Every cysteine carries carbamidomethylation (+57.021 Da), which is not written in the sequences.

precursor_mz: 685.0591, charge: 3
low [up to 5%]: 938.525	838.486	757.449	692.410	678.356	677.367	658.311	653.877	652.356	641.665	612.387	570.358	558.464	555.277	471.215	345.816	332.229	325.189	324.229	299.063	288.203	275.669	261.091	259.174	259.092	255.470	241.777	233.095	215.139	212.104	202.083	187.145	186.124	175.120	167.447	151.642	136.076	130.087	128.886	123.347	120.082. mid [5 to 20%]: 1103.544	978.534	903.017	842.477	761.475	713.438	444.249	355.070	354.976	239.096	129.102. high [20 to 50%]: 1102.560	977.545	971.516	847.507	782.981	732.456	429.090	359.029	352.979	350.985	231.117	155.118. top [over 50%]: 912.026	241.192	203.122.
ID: VMEETPNILRIPTQVGKK
Posterior probability: 90%
Alternative assignments: none in contention
Mods: none
Formula: C90H157N25O27S
Monoisotopic mass: 2052.1401 Da
Mass error: +7.5 ppm
Protein's organism: Homo sapiens
Neutral mass: 2052.155 Da
Order not fixed by the main ion series: P6-I8, L9-I11, P12-V15, G16-K18
Ion assignments:
  332.23 y3
  757.45 y7
  570.36 y10++
  732.46 y13++
  782.98 y14++
  847.51 y15++
  912.03 y16++
  977.55 y17++
  231.12 b2
  129.10 y1-H2O
  130.09 y1-NH3
  838.49 y15-H2O++
  903.02 y16-H2O++
  203.12 a2
  186.12 internal-GK
  212.10 internal-PN
  233.10 internal-ME-CO
  259.09 internal-EE
  261.09 internal-ME
  325.19 internal-PNI

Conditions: Taxonomy: Homo sapiens. The sample was digested using trypsin. Tandem mass spectra were obtained by HCD.